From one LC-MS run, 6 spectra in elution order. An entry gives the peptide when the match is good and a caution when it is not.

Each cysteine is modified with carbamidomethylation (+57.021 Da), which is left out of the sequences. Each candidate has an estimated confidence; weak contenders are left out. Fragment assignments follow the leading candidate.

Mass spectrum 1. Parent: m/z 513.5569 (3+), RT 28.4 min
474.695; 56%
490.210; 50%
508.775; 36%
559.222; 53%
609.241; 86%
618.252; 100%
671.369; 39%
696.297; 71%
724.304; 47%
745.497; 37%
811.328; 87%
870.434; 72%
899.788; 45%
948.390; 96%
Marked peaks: 618.252 = y10 2+, 948.390 = y7, 811.328 = y6, 609.241 = y10-H2O 2+, 696.297 = y12 2+, 474.695 = y7 2+, 490.210 = y3-H2O, 724.304 = y5
Candidates:
1. FGVSAEHSESW(diox)DR | 35%

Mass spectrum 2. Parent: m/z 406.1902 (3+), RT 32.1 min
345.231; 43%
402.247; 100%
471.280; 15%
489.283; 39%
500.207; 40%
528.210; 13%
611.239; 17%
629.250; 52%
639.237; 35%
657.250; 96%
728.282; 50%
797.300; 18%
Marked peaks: 402.247 = y4, 657.250 = b5, 728.282 = b6, 345.231 = y3, 489.283 = y5, 639.237 = b5-H2O, 797.300 = b7-H2O, 471.280 = y5-H2O, 528.210 = b4
Candidates:
1. DQFLEASGVAR + an aluminium ion in place of three protons (+23.958 Da) (site open) | 90%

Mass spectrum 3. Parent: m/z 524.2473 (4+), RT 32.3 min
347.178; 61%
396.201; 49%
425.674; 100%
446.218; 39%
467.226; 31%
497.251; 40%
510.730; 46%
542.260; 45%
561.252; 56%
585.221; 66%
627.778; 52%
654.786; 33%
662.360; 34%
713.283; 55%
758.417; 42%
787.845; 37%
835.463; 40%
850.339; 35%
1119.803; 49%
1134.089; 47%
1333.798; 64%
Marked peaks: 425.674 = y7 2+, 585.221 = y5, 713.283 = y6, 627.778 = y11 2+, 510.730 = y9 2+, 542.260 = b6, 850.339 = y7, 654.786 = y12-NH3 2+, 467.226 = b5-H2O
Candidates:
1. EINGAGINASFAVHQDVDGR, carrying an aluminium ion in place of three protons (+23.958 Da) at an undetermined site | 40%

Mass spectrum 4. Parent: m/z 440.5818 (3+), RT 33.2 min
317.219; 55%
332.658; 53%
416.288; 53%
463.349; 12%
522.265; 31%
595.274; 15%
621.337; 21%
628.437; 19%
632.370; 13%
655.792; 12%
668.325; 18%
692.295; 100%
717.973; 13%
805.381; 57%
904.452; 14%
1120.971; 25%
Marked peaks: 692.295 = b6, 805.381 = b7, 317.219 = y3, 416.288 = y4, 522.265 = b10-NH3 2+, 628.437 = y6, 904.452 = b8
Candidates:
1. ERPIGDLVVGLK with an aluminium ion in place of three protons (+23.958 Da) (unlocalised) | 40%

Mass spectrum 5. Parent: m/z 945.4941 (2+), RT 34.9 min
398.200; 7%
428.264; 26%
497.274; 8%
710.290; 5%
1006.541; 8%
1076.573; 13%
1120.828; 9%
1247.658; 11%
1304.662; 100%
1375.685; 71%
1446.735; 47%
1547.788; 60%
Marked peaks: 1304.662 = y13, 1375.685 = y14, 1547.788 = y16, 1446.735 = y15, 428.264 = y4, 1076.573 = y10, 1247.658 = y12, 497.274 = b6-H2O
Candidates:
1. TAAVTAAGGNASYVLDGVPR | 90%
Cleavage: one end was not made by the enzyme

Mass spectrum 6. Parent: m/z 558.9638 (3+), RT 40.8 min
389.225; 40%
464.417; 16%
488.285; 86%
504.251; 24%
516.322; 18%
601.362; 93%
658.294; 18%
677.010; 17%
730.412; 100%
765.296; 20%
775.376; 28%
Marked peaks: 730.412 = y6, 488.285 = y4, 775.376 = b8, 504.251 = b5
Candidates:
1. AM(ox)LTAVDGAVELVVDR | 90%

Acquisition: The sample was prepared from Arabidopsis thaliana. Sample conditions: strain: Col-0; time: 2.5 weeks growth; medium: soil, 16 hour photoperiod. The digest was prepared with trypsin. Measurements were performed with Q Exactive as the instrument.